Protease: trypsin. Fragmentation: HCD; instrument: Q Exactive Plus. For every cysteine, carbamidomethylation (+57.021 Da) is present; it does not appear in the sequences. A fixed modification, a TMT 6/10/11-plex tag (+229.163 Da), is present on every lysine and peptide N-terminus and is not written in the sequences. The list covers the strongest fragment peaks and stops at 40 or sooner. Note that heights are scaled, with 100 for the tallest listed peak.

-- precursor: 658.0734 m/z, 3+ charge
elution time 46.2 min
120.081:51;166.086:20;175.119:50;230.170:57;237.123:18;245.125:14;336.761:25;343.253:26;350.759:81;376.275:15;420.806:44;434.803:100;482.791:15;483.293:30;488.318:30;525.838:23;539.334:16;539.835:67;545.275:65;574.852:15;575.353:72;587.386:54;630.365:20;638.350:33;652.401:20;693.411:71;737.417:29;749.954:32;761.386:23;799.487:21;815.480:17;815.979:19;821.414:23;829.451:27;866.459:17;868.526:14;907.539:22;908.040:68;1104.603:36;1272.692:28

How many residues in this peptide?
Length: 14 residues.

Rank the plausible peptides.
LKPAPGFTDLVLSR (99%)

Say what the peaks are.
{"b4++": 434.803, "b2++": 350.759, "b9++": 693.411, "tag ion": 230.170, "y5": 587.386, "Imm-F": 120.081, "y1": 175.119, "y10": 1104.603, "b10++": 749.954, "y12": 1272.692, "b1": 343.253, "b11++": 799.487, "y13++ 13C": 815.979, "y13++": 815.480, "y2-NH3": 245.125}

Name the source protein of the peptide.
CpsD/CapB family tyrosine-protein kinase (E8L03_01680, A0ABX6NAU7), residues 95 to 108; number of other genes with the same peptide: 1.